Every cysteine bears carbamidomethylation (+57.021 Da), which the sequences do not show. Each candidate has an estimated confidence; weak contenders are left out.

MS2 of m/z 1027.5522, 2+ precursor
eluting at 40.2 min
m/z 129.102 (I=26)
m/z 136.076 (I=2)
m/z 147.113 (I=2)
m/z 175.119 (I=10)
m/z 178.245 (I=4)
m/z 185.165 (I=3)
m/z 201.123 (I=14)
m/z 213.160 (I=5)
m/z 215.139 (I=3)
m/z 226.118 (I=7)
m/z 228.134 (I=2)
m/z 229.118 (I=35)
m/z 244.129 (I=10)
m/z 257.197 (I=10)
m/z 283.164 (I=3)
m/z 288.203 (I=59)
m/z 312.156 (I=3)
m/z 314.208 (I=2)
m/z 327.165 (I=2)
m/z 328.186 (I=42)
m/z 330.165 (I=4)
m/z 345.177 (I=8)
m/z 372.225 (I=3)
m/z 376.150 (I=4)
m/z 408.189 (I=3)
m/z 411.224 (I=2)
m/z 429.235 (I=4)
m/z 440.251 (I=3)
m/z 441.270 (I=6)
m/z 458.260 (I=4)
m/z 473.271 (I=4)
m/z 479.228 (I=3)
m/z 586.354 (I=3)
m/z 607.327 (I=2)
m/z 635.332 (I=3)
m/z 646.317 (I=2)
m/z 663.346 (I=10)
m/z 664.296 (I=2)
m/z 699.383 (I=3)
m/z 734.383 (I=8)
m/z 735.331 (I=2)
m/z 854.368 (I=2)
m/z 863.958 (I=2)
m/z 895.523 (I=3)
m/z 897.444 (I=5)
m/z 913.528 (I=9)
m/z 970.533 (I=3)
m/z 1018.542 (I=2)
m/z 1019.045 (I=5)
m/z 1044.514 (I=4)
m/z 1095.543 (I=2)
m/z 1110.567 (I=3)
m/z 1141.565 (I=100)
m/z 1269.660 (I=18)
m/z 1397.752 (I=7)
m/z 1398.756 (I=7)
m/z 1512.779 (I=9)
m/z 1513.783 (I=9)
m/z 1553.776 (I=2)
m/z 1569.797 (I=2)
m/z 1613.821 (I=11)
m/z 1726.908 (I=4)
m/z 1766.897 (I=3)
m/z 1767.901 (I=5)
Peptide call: DIVLTDKKPFYAPYDIR [0.99]
Modifications: none; Molecular formula: C97H148N22O27; Stretches of unproven order: D1-I2, P13-D15
Peak labels: {"136.08": "immonium Y", "175.12": "y1", "185.17": "internal IV-CO", "201.12": "a2", "213.16": "internal IV", "215.14": "internal LT", "229.12": "b2", "244.13": "internal DK", "257.20": "internal KK", "288.20": "y2", "312.16": "internal LTD-H2O", "314.21": "internal VLT", "327.17": "internal TDK-H2O", "328.19": "b3", "330.17": "internal LTD", "345.18": "internal TDK", "372.23": "internal DKK", "376.15": "internal PYD", "408.19": "internal PFY", "429.24": "internal VLTD", "441.27": "b4", "458.26": "internal LTDK", "473.27": "internal TDKK", "479.23": "internal PFYA", "635.33": "y10++", "646.32": "y5-NH3", "663.35": "y5", "699.38": "y11++", "734.38": "y6", "863.96": "y14++", "895.52": "b8-H2O", "897.44": "y7", "913.53": "b8", "1018.54": "parent-H2O++", "1019.05": "parent-NH3++", "1044.51": "y8", "1141.57": "y9", "1269.66": "y10", "1397.75": "y11", "1398.76": "y11 M+1", "1512.78": "y12", "1513.78": "y12 M+1", "1613.82": "y13", "1726.91": "y14", "1766.90": "b15", "1767.90": "b15 M+1"}

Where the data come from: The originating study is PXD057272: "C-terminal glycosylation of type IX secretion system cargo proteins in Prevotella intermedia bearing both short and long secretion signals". Taxonomy: Prevotella intermedia ATCC 25611 = DSM 20706. The study characterises C-terminal glycosylation and signal cleavage of type IX secretion system cargo proteins in Prevotella intermedia, which carry short or long C-terminal signal domains. Membrane and outer membrane vesicle fractions were partially deglycosylated, separated by SDS-PAGE into gel segments and analysed by LC-MS/MS; culture fluid proteins below 10 kDa were analysed to locate cleavage sites. Sample conditions: strain: ATCC 25611; medium: brain-heart infusion and tryptic soy broth with hemin, vitamin K and cysteine; time: 24 h growth. Enzyme used for proteolysis: trypsin. Source instrument: Orbitrap Fusion Lumos.